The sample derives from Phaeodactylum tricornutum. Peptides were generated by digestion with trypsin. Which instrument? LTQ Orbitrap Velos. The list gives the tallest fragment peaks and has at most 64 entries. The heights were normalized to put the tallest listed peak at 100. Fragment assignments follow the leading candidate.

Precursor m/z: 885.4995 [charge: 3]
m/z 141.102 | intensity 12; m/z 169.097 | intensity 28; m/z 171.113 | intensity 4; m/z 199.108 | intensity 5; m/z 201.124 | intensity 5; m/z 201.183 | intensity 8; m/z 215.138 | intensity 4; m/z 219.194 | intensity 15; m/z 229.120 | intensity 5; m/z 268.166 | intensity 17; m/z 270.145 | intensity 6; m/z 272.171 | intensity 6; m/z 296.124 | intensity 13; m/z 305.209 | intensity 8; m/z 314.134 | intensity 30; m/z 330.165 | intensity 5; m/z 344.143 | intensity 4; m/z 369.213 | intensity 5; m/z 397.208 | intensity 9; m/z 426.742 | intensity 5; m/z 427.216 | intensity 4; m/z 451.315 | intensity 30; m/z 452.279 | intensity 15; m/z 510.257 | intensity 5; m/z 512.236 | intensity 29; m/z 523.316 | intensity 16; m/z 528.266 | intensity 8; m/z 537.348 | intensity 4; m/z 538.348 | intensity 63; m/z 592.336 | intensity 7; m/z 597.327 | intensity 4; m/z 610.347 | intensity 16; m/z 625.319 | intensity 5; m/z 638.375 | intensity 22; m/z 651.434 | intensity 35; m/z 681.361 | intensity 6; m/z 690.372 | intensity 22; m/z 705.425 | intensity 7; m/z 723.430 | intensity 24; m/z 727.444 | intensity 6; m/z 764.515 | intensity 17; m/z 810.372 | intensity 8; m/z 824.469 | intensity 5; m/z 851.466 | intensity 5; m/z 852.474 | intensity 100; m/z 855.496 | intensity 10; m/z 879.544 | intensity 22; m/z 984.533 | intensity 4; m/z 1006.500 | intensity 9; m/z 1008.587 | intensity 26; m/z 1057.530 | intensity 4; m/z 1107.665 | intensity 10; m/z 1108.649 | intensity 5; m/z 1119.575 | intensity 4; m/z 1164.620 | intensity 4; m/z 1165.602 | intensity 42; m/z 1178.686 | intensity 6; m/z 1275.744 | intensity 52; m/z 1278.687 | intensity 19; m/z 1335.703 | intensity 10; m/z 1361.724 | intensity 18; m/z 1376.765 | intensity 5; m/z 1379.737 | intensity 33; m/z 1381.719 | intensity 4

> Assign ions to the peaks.
y1: 451.315
y2: 538.348
y3: 651.434
y4: 764.515
y5: 879.544
y6: 1008.587
y7: 1107.665
y8: 1178.686
y9: 1275.744
y9^2: 638.375
b1: 452.279
b2: 523.316
b3: 610.347
b4: 723.430
b5: 852.474
b8: 1165.602
b9: 1278.687
b10: 1379.737
b3-H2O: 592.336
b4-H2O: 705.425
b10-H2O: 1361.724
int. PA-CO: 141.102
int. PA: 169.097
int. AV: 171.113
int. PT: 199.108
int. SI: 201.124
int. LT: 215.138
int. PAV: 268.166
int. TPA: 270.145
int. PTD-H2O: 296.124
int. PTD: 314.134
int. SIQ[Deamidated]: 330.165
int. VED: 344.143
int. TPAV: 369.213
int. PAVE: 397.208
int. SIQ[Deamidated]P: 427.216
int. PAVED: 512.236
int. PTDLT: 528.266
int. PTDLTP: 625.319
whole tag: 305.209

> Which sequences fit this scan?
1) [iTRAQ8plex]-FASIQ[Deamidated]PTDLTPAVEDLLSK[iTRAQ8plex], 0.99

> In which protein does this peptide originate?
oligopeptidase A (PTTT1_LOCUS2344, A0A8J9RZ95), residues 21 to 39.